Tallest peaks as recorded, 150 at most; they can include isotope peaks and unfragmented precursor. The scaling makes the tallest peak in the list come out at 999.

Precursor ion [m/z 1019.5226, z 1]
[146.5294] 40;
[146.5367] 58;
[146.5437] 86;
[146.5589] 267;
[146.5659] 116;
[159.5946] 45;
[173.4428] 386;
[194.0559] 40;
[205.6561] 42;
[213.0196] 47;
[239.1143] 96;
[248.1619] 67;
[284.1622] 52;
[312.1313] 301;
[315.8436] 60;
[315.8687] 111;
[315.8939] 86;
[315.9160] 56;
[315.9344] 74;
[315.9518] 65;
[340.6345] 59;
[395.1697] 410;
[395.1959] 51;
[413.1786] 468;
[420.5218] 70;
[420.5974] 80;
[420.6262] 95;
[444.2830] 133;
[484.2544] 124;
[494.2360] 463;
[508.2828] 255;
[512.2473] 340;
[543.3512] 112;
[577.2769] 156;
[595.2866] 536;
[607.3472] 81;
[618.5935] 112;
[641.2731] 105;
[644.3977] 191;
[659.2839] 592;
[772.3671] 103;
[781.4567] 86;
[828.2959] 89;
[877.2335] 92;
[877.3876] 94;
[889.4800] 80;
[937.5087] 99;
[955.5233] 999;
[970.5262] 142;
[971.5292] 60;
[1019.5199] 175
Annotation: 248.1619: y2 | 312.1313: b3 | 395.1697: b4-H2O | 413.1786: b4 | 444.2830: y4-CH4SO | 484.2544: a5 | 494.2360: b5-H2O | 508.2828: y4 | 512.2473: b5 | 543.3512: y5-CH4SO | 595.2866: b6-CH4SO | 607.3472: y5 | 641.2731: b6-H2O | 644.3977: y6-CH4SO | 659.2839: b6 | 772.3671: b7 | 781.4567: y7-CH4SO | 955.5233: precursor-CH4SO | 1019.5199: precursor
Ranking:
1) SSHTVM[Oxidation]ITK: 99%
Mods: oxidation on M6; Formula: C42H74N12O15S; Monoisotopic mass: 1018.5117 Da; Matched intensity: 65%; From protein: Outer kinetochore KNL1 complex subunit KNL1 (KNL1, Q8NG31); Protein positions: 181-189; Measured neutral mass: 1018.515 Da

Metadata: Sample organism: Homo sapiens. Sample preparation did not include digestion with a protease. Spectra from Orbitrap Fusion.